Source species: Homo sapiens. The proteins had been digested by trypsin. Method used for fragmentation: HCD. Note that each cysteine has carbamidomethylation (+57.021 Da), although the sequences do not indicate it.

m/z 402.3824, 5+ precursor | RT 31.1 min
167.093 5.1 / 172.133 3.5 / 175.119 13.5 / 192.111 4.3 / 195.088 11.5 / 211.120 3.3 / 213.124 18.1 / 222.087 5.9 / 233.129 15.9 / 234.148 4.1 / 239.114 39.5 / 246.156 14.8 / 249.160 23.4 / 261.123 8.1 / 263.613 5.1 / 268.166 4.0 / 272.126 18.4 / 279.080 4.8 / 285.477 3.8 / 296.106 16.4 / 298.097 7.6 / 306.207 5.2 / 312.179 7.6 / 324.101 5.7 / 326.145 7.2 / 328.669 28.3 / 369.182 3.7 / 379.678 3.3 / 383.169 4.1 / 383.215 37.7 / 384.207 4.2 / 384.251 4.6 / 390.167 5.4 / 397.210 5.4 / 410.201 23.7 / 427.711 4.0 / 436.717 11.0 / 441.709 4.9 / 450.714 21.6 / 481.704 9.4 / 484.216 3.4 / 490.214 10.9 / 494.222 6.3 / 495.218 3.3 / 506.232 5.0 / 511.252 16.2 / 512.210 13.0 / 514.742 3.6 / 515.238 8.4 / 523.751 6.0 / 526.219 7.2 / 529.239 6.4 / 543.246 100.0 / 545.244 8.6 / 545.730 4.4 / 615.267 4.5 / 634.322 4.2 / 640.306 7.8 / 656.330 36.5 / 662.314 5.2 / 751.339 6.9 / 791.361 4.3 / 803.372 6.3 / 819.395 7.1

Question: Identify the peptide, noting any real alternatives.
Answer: THSGEKPYECYICHAR 0.99

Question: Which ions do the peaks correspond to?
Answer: 543.246 -> y_4, 239.114 -> b_2, 383.215 -> y_3, 656.330 -> y_5, 328.669 -> y_5++, 410.201 -> y_6++, 450.714 -> b_8++, 272.126 -> y_4++, 296.106 -> int CY-CO, 233.129 -> int PY-CO, 246.156 -> y_2, 175.119 -> y_1, 512.210 -> b_5, 490.214 -> y_7++, 481.704 -> y_7-NH3++, 515.238 -> b_9++, 261.123 -> int PY, 640.306 -> b_6, 298.097 -> int CH, 526.219 -> y_4-NH3, 326.145 -> b_3, 819.395 -> y_6, 324.101 -> int CY, 390.167 -> int PYE, 263.613 -> y_4-NH3++, 506.232 -> b_9-H2O++, 441.709 -> b_8-H2O++, 545.730 -> y_8-H2O++, 192.111 -> y_3++, 383.169 -> b_4, 369.182 -> b_7++, 484.216 -> a_5, 211.120 -> a_2

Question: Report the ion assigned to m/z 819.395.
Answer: m/z 819.395 is labelled y_6, which refers to the last 6 residues (YICHAR), charge 1+.

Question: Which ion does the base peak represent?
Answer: m/z 543.246 is identified as y_4, representing the last 4 residues (CHAR), charge 1+.